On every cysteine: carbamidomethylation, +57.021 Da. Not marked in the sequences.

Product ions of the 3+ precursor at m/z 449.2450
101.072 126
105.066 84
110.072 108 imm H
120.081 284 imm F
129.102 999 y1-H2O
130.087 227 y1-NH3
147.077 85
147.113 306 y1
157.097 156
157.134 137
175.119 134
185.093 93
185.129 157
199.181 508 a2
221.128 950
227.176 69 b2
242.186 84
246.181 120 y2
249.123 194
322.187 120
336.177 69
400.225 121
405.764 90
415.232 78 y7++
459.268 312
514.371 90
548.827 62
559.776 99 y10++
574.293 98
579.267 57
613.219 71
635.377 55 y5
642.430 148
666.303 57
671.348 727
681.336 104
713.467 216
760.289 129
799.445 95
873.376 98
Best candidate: LISSDGHEFIVK at M+1
Posterior probability: 90%
Not ruled out: n/a
Modified residues: none; Formula: C61H97N15O19; Calculated monoisotopic mass: 1343.7085 Da; Share of listed intensity explained: 37%; Bonds covered: 5 of 11; Measured neutral mass: 1344.713 Da (M+1 peak); Order not fixed by the main ion series: S3-D5, G6-H7, E8-I10

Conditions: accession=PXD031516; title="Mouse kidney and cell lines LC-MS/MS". Species: Mus musculus. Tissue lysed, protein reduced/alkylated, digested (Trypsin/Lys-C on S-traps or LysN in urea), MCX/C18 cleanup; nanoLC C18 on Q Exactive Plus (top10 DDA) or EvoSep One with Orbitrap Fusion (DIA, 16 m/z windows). Sample conditions: genotype: wild type. The digest was prepared with trypsin. How were the ions fragmented? By HCD.